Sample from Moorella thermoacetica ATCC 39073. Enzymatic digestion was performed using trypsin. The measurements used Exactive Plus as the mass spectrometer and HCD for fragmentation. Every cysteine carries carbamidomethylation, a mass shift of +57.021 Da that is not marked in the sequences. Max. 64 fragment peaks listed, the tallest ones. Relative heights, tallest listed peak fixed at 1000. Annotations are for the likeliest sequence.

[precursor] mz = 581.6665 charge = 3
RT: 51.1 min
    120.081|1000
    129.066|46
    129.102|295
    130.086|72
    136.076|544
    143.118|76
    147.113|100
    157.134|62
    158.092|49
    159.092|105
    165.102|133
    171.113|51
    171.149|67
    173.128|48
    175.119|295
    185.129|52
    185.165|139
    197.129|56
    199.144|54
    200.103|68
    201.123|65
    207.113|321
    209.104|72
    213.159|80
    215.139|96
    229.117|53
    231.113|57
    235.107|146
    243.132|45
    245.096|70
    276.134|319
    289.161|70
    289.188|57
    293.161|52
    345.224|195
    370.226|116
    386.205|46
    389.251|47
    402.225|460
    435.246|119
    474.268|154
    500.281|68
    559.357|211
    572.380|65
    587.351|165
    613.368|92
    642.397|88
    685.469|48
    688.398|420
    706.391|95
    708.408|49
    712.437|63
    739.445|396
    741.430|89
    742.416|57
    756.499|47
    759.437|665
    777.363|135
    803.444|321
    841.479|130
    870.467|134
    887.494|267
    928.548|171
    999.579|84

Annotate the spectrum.
y1+: 175.12
y3+: 389.25
y5+: 559.36
y6+: 706.39
y7+: 803.44
y7++: 402.23
b5+: 500.28
b6+: 613.37
b7+: 712.44
b8+: 841.48
y1-NH3+: 158.09
y6-CH4SO+: 642.40
y7-CH4SO+: 739.45
y7-CH4SO++: 370.23

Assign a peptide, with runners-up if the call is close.
VKNTGLVEVPM(ox)GITLR 99%

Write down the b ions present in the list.
b5, b6, b7 and b8.

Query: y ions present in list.
y1, y3, y5, y6 and y7.

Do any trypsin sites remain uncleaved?
The enzyme failed to cut after K2, giving a count of 1.